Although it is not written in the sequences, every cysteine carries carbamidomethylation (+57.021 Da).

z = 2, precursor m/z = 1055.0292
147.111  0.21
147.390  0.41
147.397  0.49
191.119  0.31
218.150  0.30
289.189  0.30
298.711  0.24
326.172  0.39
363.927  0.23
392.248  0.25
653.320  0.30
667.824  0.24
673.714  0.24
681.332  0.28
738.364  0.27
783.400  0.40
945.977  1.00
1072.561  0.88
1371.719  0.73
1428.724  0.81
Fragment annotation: y1 +K at 147.11 | y2 +A at 218.15 | y3 +A at 289.19 | y10 at 1072.56 | y13 +PTT at 1371.72 | y14 +G at 1428.72 | y15++ +H at 783.40 | y18++ +PIN[Deamidated] at 945.98 | b6 at 681.33 | b7 +G at 738.36 | a2 at 191.12 | PIN[Deamidated] internal at 326.17
Sequences that fit:
1. AFPIN[Deamidated]HGPTTPDTLLEDAAK: 85%
2. none of these: 15%
PTMs: deamidation on N5
Formula: C94H145N23O32
Explained intensity: 71%
Cleavages seen: 8 of 19
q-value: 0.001
Precursor neutral mass: 2108.044 Da
Residues the ladder does not order: A1-F2, P3-N5, P8-T10, P11-D17

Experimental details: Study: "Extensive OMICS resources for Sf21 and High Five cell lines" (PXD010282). The study's record names Spodoptera frugiperda and Trichoplusia ni. Sample details: strain: High Five; material: cells; extract: tryptic peptides, high pH reversed-phase prefractionated; method: MaxQuant Andromeda peak list, HCD FTMS. The proteins had been digested by trypsin. Fragments with a clear isotope pattern were recalculated as singly charged ions.